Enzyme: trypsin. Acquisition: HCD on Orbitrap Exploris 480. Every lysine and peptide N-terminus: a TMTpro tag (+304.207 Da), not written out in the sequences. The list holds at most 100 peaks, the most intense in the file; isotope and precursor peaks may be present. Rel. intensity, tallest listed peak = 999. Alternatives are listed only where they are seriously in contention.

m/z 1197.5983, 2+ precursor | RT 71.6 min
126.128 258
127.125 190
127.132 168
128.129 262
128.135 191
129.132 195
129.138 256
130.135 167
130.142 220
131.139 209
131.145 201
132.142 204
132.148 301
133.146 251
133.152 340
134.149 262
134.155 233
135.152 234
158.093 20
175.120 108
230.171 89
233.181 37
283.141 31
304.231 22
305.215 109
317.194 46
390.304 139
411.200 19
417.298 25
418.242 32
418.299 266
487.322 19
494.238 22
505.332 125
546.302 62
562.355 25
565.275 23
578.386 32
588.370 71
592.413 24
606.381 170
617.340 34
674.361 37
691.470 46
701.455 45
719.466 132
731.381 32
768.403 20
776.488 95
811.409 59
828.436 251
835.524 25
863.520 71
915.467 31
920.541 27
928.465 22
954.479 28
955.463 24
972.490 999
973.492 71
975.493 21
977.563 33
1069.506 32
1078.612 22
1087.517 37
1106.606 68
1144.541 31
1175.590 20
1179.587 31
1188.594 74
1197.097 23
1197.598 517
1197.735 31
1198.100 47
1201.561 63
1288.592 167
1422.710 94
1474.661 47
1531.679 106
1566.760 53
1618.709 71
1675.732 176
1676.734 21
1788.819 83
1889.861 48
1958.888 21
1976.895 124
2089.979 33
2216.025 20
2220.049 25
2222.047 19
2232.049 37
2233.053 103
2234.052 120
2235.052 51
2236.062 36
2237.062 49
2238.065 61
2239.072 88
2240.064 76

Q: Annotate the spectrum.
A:
126.128  reporter ion
127.125  reporter ion
127.132  reporter ion
128.129  reporter ion
128.135  reporter ion
129.132  reporter ion
129.138  reporter ion
130.135  reporter ion
130.142  reporter ion
131.139  reporter ion
131.145  reporter ion
132.142  reporter ion
132.148  reporter ion
133.146  reporter ion
133.152  reporter ion
134.149  reporter ion
134.155  reporter ion
135.152  reporter ion
158.093  y1-NH3+
175.120  y1+
283.141  int PGGA
305.215  tag ion
317.194  y3+
390.304  a1+
411.200  int PGGAGA
418.242  y4+
418.299  b1+
487.322  b2-H2O+
505.332  b2+
546.302  y6+
578.386  a3+
588.370  b3-H2O+
606.381  b3+
617.340  y7+
674.361  y8+
691.470  a4+
701.455  b4-H2O+
719.466  b4+
731.381  y9+
776.488  b5+
811.409  y10-NH3+
828.436  y10+
835.524  a6+
863.520  b6+
915.467  y11+
920.541  b7+
954.479  y12-H2O+
955.463  y12-NH3+
972.490  y12+
973.492  y12+ iso1
977.563  b8+
1069.506  y13-H2O+
1078.612  a9+
1087.517  y13+
1106.606  b9+
1144.541  y14+
1188.594  prec-H2O++
1197.598  prec++
1198.100  prec++ iso1
1201.561  y15+
1288.592  y16+
1422.710  b13+
1474.661  y18+
1531.679  y19+
1566.760  b15+
1618.709  y20+
1675.732  y21+
1676.734  y21+ iso1
1788.819  y22+
1889.861  y23+
1958.888  y24-H2O+
1976.895  y24+

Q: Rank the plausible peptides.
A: LSTLGSGGESGGDGSPGGAGATAAR
Confidence: very strong
Runners-up: nothing close

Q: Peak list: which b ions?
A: b1, b2, b3, b4, b5, b6, b7, b8, b9, b13 and b15.

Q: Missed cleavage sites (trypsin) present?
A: The peptide contains none.

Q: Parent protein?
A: Membrane-associated progesterone receptor component 2 (Pgrmc2, Q80UU9), residues 10 to 34.

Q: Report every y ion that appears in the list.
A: y1, y3, y4, y6, y7, y8, y9, y10, y11, y12, y13, y14, y15, y16, y18, y19, y20, y21, y22, y23 and y24.